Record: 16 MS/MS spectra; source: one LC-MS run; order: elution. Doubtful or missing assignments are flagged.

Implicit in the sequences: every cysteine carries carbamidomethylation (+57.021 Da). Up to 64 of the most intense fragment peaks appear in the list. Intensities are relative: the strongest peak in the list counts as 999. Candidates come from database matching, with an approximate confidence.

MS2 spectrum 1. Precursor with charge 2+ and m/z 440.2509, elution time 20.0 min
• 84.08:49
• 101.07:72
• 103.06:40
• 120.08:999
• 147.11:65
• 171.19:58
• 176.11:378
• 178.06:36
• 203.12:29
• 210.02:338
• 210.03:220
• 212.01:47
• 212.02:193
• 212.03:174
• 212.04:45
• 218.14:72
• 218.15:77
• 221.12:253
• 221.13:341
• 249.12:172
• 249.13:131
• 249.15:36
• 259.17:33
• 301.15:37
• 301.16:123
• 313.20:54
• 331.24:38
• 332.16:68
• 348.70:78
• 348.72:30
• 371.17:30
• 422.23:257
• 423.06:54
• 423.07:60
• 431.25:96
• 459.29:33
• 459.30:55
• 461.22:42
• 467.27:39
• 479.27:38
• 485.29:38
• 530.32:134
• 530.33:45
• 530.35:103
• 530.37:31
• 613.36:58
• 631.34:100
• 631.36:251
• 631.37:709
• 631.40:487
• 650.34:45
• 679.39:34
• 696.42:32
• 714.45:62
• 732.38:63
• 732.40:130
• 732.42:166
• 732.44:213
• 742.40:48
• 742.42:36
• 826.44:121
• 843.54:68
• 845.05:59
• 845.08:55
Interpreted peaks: 147.11 (y1 +K), 218.15 (y2 +A), 331.24 (y3 +L), 459.29 (y4 +Q), 530.33 (y5 +A), 631.37 (y6 +T), 732.42 (y7 +T), 249.13 (b2 +FT), 613.36 (y6-H2O), 332.16 (b3-H2O), 431.25 (p-H2O++), 84.08 (imm(K-NH3)), 120.08 (imm(F))
Candidate: FTTAQLAK
How sure: 0.99

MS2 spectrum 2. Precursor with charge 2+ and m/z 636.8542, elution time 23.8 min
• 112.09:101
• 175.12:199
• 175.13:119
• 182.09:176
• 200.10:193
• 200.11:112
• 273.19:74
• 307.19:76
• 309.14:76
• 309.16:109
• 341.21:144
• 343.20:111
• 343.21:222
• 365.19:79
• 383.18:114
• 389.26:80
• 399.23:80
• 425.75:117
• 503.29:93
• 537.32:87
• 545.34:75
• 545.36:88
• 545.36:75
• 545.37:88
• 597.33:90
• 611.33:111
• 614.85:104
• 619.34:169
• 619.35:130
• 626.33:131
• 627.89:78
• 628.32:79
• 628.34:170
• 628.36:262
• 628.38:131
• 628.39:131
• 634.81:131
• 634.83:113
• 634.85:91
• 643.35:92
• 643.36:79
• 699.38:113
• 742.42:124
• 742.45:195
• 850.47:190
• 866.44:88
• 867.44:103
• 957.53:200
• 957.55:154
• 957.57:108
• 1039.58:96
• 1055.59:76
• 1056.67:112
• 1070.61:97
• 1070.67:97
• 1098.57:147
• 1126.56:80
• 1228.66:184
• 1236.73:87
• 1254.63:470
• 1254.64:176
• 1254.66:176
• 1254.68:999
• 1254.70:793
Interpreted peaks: 175.12 (y1 +R), 389.26 (y3 +TI), 545.36 (y4 +R), 200.10 (b2 +QA), 1098.57 (b10), 643.35 (y5-NH3), 742.42 (y6-NH3), 957.53 (y8-NH3), 1055.59 (y9-H2O), 182.09 (b2-H2O), 866.44 (b8-H2O), 867.44 (b8-NH3), 628.34 (p-NH3++), 112.09 (imm(R-NH3))
Candidate: QAVTNVDRTIR
How sure: 0.90

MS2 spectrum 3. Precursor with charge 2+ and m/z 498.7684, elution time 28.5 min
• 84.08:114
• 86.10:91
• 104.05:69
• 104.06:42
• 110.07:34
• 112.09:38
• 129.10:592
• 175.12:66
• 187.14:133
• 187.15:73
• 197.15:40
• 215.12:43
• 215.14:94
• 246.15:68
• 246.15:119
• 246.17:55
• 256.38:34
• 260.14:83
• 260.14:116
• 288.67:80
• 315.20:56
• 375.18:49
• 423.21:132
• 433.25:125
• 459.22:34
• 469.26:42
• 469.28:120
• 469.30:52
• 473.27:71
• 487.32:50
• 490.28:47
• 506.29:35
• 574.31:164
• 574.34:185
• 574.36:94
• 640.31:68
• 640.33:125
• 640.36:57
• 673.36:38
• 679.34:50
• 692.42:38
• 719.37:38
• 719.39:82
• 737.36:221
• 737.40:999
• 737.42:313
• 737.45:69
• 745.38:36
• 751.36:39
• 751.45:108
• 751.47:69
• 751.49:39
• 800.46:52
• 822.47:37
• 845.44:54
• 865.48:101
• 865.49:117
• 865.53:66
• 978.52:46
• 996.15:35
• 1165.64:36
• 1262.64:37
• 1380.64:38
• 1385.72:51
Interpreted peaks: 574.34 (y5), 737.40 (y6 +Y), 865.49 (y7 +K), 433.25 (y7++), 260.14 (b2 +MK), 423.21 (b3 +Y), 719.39 (y6-H2O), 84.08 (imm(K-NH3)), 86.10 (imm(L/I)), 104.05 (imm(M)), 112.09 (imm(R-NH3))
Candidate: MKYTQLGR
How sure: 0.90

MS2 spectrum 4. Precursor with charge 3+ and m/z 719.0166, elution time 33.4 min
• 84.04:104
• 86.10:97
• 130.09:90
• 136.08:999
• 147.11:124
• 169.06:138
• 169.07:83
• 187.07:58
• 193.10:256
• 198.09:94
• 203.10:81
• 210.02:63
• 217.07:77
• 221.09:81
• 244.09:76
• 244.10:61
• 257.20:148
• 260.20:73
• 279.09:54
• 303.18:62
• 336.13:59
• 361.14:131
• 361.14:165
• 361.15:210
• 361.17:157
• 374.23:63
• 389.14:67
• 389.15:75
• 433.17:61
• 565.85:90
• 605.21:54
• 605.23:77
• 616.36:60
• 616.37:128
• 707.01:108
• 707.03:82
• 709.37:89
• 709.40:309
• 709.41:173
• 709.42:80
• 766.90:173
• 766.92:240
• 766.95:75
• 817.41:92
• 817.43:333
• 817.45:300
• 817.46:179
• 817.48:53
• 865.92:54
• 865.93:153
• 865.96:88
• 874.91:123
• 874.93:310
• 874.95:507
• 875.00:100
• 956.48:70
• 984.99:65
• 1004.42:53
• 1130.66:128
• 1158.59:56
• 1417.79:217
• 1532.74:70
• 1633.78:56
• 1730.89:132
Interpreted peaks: 147.11 (y1 +K), 260.20 (y2 +L), 374.23 (y3 +N), 1130.66 (y9), 616.36 (y10++ +T), 1417.79 (y12 +GE), 709.40 (y12++), 766.90 (y13++ +D), 817.43 (y14++ +T), 874.95 (y15++ +D), 956.48 (y16++ +Y), 984.99 (y17++ +G), 187.07 (b2 +EG), 244.09 (b3 +G), 130.09 (y1-NH3), 1730.89 (y15-H2O), 865.93 (y15-H2O++), 169.06 (b2-H2O), 389.14 (b4-H2O), 605.21 (b6-H2O), 193.10 (internal GY-CO), 221.09 (internal GY), 84.04 (imm(E-H2O)), 86.10 (imm(L/I)), 136.08 (imm(Y))
Candidate: EGGYDTDGETPRYLQVNLK
How sure: 0.99

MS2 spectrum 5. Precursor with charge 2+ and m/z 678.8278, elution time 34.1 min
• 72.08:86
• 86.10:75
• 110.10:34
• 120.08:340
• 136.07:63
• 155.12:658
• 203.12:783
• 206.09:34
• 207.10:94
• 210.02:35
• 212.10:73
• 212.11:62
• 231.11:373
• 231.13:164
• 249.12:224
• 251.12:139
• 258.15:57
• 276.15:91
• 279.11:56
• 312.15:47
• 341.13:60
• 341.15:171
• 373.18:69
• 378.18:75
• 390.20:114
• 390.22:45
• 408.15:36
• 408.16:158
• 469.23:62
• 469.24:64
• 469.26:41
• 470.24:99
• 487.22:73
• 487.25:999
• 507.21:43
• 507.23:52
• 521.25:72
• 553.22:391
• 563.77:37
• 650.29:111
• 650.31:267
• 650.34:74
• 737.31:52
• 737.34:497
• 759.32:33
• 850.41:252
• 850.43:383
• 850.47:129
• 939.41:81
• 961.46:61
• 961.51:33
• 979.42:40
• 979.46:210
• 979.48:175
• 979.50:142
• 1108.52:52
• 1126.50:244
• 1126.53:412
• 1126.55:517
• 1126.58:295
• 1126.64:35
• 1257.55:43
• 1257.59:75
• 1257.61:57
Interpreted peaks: 276.15 (y2 +EK), 390.20 (y3 +N), 487.25 (y4 +P), 650.31 (y5 +Y), 737.34 (y6 +S), 850.43 (y7 +L), 979.48 (y8 +E), 1126.55 (y9 +F), 563.77 (y9++), 1257.59 (y10 +M), 231.11 (b2 +VM), 378.18 (b3 +F), 507.23 (b4 +E), 258.15 (y2-H2O), 469.24 (y4-H2O), 961.46 (y8-H2O), 1108.52 (y9-H2O), 203.12 (a2), 251.12 (internal MF-CO), 279.11 (internal MF), 341.15 (internal PNE), 72.08 (imm(V)), 86.10 (imm(L/I)), 120.08 (imm(F))
Candidate: VMFELSYPNEK
How sure: 0.99

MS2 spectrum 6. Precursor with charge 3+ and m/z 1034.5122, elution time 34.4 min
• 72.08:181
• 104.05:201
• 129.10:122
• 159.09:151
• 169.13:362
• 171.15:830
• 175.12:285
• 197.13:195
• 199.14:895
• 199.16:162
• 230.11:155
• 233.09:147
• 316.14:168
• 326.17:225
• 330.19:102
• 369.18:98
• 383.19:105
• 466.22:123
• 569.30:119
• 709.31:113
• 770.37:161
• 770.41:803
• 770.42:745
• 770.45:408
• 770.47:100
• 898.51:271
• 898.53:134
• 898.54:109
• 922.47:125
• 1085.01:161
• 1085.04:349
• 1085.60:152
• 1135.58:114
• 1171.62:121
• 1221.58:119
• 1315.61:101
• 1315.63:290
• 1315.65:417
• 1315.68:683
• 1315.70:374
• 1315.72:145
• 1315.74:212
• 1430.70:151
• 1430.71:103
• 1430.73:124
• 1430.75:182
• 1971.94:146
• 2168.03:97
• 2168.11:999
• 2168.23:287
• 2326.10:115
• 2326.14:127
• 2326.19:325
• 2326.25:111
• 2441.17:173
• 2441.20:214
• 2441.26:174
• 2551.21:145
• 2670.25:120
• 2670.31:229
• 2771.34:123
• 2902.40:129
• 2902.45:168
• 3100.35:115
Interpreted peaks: 175.12 (y1 +R), 770.41 (y7), 898.51 (y8 +K), 1171.62 (y10 +SW), 1430.70 (y13 +DGS), 922.47 (y18++), 1085.04 (y21++ +PVE), 199.14 (b2 +VV), 1315.61 (b13), 171.15 (a2), 326.17 (internal PVE), 383.19 (internal PVEG), 72.08 (imm(V)), 104.05 (imm(M)), 159.09 (imm(W))
Candidate: VVMTTQDGTPVEGTLAADGSSWKPAGQLER
How sure: 0.90

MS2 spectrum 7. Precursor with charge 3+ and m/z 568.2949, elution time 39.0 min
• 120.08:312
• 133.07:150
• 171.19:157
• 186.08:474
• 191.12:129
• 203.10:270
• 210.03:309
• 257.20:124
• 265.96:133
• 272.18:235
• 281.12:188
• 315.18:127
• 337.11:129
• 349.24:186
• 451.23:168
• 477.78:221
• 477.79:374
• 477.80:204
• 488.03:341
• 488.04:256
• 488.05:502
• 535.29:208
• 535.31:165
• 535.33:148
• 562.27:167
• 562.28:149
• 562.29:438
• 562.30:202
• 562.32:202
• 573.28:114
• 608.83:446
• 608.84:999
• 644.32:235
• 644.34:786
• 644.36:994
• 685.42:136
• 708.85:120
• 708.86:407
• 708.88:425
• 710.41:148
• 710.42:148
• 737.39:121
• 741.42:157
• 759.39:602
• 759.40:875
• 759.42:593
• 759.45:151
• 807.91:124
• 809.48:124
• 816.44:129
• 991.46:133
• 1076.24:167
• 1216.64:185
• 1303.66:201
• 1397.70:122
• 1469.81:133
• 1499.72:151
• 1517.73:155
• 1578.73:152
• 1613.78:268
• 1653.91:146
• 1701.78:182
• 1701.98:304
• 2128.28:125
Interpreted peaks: 477.79 (y7++), 535.29 (y8++ +D), 1216.64 (y9 +F), 608.83 (y9++), 644.36 (y10++ +A), 708.86 (y11++ +E), 759.40 (y12++ +T), 710.41 (y5-NH3), 809.48 (y6-NH3), 807.91 (y13-NH3++), 562.29 (p-H2O+++), 120.08 (imm(F))
Candidate: ANTEAFDQVWLRPR
How sure: 0.90

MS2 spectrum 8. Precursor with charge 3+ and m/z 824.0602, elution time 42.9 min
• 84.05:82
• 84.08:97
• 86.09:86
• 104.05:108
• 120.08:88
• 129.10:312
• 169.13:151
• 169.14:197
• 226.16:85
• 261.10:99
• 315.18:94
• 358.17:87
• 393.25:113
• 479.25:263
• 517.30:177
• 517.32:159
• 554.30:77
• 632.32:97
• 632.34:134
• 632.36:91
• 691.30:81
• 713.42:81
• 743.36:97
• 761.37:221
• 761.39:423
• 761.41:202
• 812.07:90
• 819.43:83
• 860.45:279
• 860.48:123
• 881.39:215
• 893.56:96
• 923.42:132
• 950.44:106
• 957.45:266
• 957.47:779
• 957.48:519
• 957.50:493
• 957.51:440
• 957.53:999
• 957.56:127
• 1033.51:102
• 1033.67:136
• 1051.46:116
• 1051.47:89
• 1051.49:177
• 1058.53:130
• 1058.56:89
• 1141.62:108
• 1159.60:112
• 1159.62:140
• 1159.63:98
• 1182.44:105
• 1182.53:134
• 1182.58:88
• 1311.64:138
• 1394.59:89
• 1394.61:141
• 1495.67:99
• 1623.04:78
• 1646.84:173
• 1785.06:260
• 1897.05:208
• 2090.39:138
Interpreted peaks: 517.30 (y5), 632.34 (y6 +D), 761.39 (y7 +E), 860.45 (y8 +V), 957.50 (y9 +P), 479.25 (y9++), 1058.56 (y10 +T), 1159.60 (y11 +T), 226.16 (b2 +KP), 950.44 (b8), 1051.49 (b9 +T), 1182.53 (b10 +M), 743.36 (y7-H2O), 1394.61 (b12-H2O), 1495.67 (b13-H2O), 86.09 (imm(L/I)), 104.05 (imm(M)), 120.08 (imm(F))
Candidate: KPPYFEGMTMETTPVEDITGAR
How sure: 0.99

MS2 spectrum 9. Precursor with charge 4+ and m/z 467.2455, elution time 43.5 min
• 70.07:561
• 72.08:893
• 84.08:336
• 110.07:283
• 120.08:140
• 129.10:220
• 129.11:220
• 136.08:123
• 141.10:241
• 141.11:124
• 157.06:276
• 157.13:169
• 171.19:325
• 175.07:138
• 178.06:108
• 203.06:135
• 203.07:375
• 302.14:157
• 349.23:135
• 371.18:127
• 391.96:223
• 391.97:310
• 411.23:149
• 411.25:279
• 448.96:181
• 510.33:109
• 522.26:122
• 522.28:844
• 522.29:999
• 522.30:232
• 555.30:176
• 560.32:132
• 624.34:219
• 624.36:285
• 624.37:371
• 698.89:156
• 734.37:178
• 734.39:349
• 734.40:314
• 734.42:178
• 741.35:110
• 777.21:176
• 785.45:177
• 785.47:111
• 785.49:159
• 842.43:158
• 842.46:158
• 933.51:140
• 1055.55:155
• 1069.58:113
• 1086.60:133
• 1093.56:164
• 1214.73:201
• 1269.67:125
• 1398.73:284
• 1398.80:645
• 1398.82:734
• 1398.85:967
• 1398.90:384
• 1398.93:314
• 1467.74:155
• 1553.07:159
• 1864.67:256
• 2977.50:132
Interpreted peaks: 411.25 (y3 +HVR), 510.33 (y4 +V), 624.36 (y5 +N), 1093.56 (y10), 698.89 (y12++ +FR), 734.40 (y13++ +A), 522.29 (y14+++ +P), 555.30 (y15+++ +V), 203.07 (b2 +SD), 302.14 (b3 +V), 70.07 (imm(P)), 72.08 (imm(V)), 110.07 (imm(H)), 120.08 (imm(F))
Candidate: SDVPAFRPGDTVNVHVR
How sure: 0.90

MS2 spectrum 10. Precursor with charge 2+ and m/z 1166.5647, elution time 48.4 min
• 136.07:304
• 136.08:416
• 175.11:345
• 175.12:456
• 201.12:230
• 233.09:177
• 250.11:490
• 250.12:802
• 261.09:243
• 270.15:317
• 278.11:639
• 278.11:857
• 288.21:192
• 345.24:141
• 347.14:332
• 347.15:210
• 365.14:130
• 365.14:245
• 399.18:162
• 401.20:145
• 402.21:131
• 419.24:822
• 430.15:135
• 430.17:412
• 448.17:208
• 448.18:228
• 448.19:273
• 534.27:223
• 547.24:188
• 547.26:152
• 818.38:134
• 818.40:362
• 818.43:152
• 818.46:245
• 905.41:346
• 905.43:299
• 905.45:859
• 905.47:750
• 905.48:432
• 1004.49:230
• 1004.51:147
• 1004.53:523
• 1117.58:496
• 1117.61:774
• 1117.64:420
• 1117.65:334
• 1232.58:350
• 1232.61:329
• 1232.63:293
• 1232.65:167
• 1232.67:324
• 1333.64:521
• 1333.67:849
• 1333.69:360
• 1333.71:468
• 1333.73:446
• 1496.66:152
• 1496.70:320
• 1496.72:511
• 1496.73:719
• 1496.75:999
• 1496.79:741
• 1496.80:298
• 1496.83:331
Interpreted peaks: 288.21 (y2 +IR), 419.24 (y3 +M), 534.27 (y4 +D), 818.43 (y7 +GNL), 905.45 (y8 +S), 1004.53 (y9 +V), 1117.61 (y10 +L), 1232.63 (y11 +D), 1333.67 (y12 +T), 1496.73 (y13 +Y), 278.11 (b2 +NY), 365.14 (b3 +S), 402.21 (y3-NH3), 261.09 (b2-NH3), 347.14 (b3-H2O), 448.18 (b4-H2O), 547.26 (b5-H2O), 818.38 (b8-H2O), 1496.70 (b14-H2O), 250.12 (a2), 136.08 (imm(Y))
Candidate: NYSTVEAAYTDLVSGNLDMIR
How sure: 0.99

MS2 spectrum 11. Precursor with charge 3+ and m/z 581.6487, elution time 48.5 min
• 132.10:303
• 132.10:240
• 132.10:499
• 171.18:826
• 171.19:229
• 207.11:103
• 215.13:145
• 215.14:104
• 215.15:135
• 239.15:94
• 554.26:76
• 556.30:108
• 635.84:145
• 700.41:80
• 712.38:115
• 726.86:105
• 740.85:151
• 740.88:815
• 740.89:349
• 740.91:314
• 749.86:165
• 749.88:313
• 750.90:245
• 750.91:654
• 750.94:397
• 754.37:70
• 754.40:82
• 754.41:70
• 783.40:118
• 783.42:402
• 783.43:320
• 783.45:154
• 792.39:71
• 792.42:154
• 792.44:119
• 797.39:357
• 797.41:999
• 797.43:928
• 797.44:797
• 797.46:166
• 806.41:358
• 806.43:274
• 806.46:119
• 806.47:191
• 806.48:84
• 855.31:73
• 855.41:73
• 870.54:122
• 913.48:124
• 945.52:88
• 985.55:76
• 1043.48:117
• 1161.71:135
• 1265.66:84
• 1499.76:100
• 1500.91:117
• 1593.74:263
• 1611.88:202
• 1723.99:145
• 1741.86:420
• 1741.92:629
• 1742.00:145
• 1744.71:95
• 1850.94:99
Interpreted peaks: 132.10 (y1 +I), 870.54 (y8), 985.55 (y9 +D), 750.91 (y13++), 1043.48 (b9), 749.88 (b13++), 806.41 (b14++ +L), 740.88 (b13-H2O++), 797.41 (b14-H2O++), 215.14 (a2)
Candidate: ELTEERDAVRELGLI
How sure: 0.90

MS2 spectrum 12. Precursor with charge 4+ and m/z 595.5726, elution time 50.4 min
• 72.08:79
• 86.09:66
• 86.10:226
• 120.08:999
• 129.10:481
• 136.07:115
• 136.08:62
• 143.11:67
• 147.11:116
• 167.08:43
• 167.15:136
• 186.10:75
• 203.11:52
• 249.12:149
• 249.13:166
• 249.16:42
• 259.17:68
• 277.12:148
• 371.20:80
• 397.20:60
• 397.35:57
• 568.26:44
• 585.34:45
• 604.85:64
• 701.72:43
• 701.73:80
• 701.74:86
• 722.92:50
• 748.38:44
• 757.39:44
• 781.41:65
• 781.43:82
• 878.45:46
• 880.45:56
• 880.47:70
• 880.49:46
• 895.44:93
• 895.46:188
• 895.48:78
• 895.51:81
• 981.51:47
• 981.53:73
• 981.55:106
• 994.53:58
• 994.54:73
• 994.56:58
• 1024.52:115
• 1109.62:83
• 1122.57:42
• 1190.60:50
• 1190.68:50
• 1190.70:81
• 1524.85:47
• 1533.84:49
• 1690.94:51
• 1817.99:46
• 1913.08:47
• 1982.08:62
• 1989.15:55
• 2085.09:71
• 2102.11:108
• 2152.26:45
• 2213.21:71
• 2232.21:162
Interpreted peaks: 147.11 (y1 +K), 397.20 (y3 +YS), 880.47 (y8), 981.53 (y9 +T), 1109.62 (y10 +K), 604.85 (y11++ +V), 1533.84 (y14 +PLD), 701.72 (y19+++), 2232.21 (y20 +E), 277.12 (b2 +FE), 129.10 (y1-H2O), 1190.68 (y11-H2O), 249.12 (a2), 72.08 (imm(V)), 86.10 (imm(L/I)), 120.08 (imm(F)), 136.07 (imm(Y))
Candidate: FENGERLPLDVKTGDVVLYSK
How sure: 0.90

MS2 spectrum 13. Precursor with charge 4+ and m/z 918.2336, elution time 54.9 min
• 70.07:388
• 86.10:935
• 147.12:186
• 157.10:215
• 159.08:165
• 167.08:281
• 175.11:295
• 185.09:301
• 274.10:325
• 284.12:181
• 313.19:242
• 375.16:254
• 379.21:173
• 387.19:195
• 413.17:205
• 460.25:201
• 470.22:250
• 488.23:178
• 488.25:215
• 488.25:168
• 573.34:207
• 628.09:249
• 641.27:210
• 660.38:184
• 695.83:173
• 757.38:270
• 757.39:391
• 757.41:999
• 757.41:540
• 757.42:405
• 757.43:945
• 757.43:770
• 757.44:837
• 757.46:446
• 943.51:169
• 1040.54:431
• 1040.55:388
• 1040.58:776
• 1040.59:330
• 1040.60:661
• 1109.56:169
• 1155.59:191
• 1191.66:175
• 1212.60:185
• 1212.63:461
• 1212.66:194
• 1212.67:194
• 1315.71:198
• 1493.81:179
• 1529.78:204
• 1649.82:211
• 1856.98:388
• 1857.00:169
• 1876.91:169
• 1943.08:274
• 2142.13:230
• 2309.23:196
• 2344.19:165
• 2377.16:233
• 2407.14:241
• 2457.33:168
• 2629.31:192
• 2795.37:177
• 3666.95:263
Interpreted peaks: 573.34 (y5), 757.42 (y7 +PS), 379.21 (y7++), 943.51 (y9 +SV), 1040.58 (y10 +P), 1155.59 (y11 +D), 1212.63 (y12 +G), 159.08 (b2 +TG), 274.10 (b3 +D), 375.16 (b4 +T), 488.23 (b5 +L), 470.22 (b5-H2O), 284.12 (internal PDA), 70.07 (imm(P)), 86.10 (imm(L/I))
Candidate: TGDTLPDAELDALKNHDAILLGAIGDPSVPSGVLER
How sure: 0.90

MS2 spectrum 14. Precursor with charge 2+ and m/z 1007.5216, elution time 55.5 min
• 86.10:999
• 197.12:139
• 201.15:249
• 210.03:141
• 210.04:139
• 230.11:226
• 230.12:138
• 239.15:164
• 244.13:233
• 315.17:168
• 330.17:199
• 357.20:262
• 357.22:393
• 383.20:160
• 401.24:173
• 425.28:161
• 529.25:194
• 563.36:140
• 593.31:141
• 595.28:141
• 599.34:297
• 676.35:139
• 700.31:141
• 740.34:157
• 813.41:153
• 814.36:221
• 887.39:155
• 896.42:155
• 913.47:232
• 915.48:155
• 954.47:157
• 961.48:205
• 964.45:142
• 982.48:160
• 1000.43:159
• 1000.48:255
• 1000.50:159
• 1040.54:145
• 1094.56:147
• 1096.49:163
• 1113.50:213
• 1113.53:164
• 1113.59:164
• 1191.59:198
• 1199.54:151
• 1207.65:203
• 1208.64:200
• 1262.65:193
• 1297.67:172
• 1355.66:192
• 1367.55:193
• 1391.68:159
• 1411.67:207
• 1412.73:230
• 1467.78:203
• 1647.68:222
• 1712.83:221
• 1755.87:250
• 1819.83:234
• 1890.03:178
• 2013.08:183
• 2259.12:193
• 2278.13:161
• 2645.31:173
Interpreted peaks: 357.22 (b4), 599.34 (b6 +IE), 1113.53 (b11), 1297.67 (b13 +LA), 1208.64 (b12-H2O), 86.10 (imm(L/I))
Candidate: ISVGIENGDDLLADLTQALG
How sure: 0.60
Lower-ranked matches: something unlisted (prob. 0.40)

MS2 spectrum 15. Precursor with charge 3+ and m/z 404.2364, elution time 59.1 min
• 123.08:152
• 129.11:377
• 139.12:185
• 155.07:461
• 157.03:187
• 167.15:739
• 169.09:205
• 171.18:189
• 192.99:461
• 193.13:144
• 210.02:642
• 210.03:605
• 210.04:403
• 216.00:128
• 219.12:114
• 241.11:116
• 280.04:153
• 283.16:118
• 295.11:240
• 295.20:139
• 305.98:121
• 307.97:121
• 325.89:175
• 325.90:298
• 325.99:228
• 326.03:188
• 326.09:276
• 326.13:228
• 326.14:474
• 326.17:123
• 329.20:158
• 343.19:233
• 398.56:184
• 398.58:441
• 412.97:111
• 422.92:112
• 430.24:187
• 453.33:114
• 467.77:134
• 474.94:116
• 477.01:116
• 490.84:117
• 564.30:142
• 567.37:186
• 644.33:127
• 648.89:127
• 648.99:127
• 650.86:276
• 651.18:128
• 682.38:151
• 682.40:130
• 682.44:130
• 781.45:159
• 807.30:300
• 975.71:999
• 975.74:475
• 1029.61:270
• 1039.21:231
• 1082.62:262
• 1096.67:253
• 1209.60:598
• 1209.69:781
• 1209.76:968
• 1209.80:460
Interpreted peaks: 682.40 (y6), 781.45 (y7 +V), 1082.62 (y10 +GPF), 430.24 (b4), 398.56 (p-NH3+++)
Candidate: KGPFVDGHLIK
How sure: 0.90

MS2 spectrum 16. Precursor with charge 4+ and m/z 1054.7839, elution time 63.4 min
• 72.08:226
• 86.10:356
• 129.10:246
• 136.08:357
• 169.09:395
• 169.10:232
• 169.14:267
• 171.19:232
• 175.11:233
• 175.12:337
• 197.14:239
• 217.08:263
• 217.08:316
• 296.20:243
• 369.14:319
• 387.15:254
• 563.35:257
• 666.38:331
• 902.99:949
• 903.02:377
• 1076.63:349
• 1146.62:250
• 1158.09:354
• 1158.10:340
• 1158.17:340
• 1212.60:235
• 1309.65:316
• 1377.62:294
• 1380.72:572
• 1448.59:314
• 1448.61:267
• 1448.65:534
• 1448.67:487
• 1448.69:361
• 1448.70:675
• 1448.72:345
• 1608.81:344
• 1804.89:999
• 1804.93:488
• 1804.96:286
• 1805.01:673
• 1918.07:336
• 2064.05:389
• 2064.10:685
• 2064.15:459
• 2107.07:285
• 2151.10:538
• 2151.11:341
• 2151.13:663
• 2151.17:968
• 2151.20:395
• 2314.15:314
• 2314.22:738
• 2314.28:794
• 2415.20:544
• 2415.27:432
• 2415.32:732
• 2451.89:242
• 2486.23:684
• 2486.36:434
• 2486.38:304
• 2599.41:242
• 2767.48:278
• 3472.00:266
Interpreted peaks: 175.12 (y1 +R), 1146.62 (y11), 1380.72 (y13 +AY), 1608.81 (y15 +VE), 1804.96 (y17 +PV), 902.99 (y17++), 1918.07 (y18 +L), 1158.10 (y21++ +YSF), 217.08 (b2 +TD), 1377.62 (b12), 1448.65 (b13 +A), 387.15 (b4-H2O), 296.20 (internal PVV), 72.08 (imm(V)), 86.10 (imm(L/I)), 136.08 (imm(Y))
Candidate: TDSTIIYTHTDEAPALATYSFLPVVEAYASTAGVTVERR
How sure: 0.90

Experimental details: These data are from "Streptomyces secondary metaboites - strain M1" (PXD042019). Species: Streptomyces globisporus. Recorded for this sample: strain: M1 (rhizosphere isolate); material: mycelium (intracellular proteins); time: 3 days; extract: tryptic/Lys-C peptides of TCA-precipitated protein. The proteins underwent trypsin digestion. MS instrument: TripleTOF 5600.